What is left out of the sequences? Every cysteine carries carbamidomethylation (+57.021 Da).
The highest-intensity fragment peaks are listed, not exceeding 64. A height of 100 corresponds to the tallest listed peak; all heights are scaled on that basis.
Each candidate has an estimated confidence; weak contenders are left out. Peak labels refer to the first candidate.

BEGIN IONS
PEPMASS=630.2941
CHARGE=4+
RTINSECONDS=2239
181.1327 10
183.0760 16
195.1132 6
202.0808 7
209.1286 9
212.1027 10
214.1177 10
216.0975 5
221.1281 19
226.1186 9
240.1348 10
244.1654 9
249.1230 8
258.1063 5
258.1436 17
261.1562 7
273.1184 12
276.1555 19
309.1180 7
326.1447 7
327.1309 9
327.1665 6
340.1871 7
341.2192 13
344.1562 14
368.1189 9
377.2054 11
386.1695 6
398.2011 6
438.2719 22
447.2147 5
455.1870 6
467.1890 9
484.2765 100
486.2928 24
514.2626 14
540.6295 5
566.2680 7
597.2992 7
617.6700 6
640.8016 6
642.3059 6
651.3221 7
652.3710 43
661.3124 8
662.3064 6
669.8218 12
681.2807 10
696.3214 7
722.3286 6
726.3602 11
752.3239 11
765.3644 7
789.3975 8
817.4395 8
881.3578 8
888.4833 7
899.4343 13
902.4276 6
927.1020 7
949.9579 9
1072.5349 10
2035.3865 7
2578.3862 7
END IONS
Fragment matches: 276.16 = y2 | 377.21 = y3 | 514.26 = y4 | 651.32 = y5 | 765.36 = y6 | 902.43 = y7 | 1072.53 = y9 | 669.82 = y11^2 | 726.36 = y12^2 | 899.43 = y15^2 | 949.96 = y16^2 | 258.11 = b3 | 881.36 = b8 | 752.32 = b14^2 | 258.14 = y2-H2O | 249.12 = y4-NH3^2 | 661.31 = y11-NH3^2 | 183.08 = b2-H2O | 455.19 = b5-H2O | 273.12 = GNT internal | 344.16 = AGNT internal
Candidates: {"EAGNTFTCSVLHEGLHNHHTEK": "very high, 99%"}
Mods: only the fixed ones | Formula: C106H160N34O36S | Share of listed intensity explained: 31% | Bond coverage: 14 of 21 | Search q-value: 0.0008 | Measured neutral mass: 2517.147 Da | Termini: one end was not made by the enzyme | Residues whose order the peaks leave open: E1-G3, N4-F6, S9-V10, H12-E13, E21-K22

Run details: Digest: trypsin. Fragmentation by HCD; spectra measured on Q Exactive.